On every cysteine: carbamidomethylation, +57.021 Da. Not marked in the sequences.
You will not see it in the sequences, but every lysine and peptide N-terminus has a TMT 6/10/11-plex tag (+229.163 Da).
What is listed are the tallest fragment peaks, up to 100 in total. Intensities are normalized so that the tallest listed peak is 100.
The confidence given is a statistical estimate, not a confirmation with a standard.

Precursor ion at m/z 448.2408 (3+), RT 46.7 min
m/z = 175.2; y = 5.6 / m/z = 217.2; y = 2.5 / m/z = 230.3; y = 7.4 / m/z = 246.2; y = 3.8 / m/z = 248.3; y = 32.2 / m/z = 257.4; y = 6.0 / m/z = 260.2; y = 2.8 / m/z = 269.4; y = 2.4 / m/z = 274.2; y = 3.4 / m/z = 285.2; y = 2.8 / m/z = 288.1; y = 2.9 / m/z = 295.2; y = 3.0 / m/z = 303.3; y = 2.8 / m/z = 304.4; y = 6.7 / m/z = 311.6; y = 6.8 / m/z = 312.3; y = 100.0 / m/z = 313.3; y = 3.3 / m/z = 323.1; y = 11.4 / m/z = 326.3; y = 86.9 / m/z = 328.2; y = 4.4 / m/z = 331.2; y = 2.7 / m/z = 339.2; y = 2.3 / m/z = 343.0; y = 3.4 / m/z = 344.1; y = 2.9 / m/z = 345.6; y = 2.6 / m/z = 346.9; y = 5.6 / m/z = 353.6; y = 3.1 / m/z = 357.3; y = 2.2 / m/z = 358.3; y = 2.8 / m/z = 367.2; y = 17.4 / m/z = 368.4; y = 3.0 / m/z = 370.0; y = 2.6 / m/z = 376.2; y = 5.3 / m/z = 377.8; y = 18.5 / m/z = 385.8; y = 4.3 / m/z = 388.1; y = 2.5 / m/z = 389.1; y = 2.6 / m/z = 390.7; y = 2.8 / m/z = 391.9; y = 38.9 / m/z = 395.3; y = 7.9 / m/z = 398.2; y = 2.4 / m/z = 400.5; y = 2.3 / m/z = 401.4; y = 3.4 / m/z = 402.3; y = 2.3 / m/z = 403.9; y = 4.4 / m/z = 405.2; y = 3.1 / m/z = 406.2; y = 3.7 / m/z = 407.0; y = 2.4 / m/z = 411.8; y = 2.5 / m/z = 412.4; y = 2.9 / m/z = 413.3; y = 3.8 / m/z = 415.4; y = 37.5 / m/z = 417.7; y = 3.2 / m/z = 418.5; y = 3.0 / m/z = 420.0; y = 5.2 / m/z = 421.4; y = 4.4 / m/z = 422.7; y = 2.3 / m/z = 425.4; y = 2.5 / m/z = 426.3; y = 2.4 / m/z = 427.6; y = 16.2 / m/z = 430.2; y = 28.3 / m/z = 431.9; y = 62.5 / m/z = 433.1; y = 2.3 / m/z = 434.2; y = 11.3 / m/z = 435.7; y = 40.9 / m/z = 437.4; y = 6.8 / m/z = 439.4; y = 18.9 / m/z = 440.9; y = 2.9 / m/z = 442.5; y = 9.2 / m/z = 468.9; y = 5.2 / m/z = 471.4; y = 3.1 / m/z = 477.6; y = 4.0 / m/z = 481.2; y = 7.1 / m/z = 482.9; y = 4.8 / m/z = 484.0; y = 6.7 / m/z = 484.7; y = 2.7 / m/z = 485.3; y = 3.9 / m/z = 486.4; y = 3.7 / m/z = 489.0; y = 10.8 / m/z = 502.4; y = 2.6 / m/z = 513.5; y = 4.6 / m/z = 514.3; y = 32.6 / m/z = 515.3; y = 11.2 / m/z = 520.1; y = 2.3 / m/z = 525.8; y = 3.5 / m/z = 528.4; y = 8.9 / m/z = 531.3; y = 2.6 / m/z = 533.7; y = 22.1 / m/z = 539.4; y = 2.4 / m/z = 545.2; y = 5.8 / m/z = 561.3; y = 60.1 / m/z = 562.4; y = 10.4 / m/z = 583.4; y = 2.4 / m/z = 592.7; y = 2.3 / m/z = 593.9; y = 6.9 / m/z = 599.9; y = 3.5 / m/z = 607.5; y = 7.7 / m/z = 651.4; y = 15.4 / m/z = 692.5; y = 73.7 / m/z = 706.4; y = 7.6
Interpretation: HFHMICIR (99%)
Molecular formula: C57[13C]4H96N17[15N]O12S2 | Calculated mass: 1341.7001 Da | Precursor error: +0.3 ppm | Species: Homo sapiens | Measured neutral mass: 1341.701 Da | Stretches of unproven order: I5-C6
Peaks accounted for: 326.3 b3²⁺ or y7³⁺, 692.5 y5, 561.3 y4, 391.9 b4²⁺, 415.4 y6²⁺, 514.3 b2, 430.2 y3-H2O, 439.4 b5-H2O²⁺, 367.2 b1, 651.4 b3, 515.3 b2 iso1, 489.0 y7²⁺, 562.4 y4 iso1, 442.5 precursor-H2O³⁺, 528.4 b6²⁺, 175.2 y1, 368.4 b1 iso1

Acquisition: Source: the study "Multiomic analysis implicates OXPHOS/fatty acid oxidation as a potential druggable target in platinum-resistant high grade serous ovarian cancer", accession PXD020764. The analysed material came from Homo sapiens. Conditions of this sample: material: cells; health: high grade serous ovarian cancer; extract: acetyl-lysine peptide enrichment (acetylome); multiplexed conditions: cell line pairs (platinum-sensitive and resistant), carboplatin 8 h, 24 h or vehicle, plus bridge channel. The peptides result from digestion with trypsin. Spectra from Orbitrap Fusion, fragmentation method CID. Fragment tolerance: 0.5 m/z.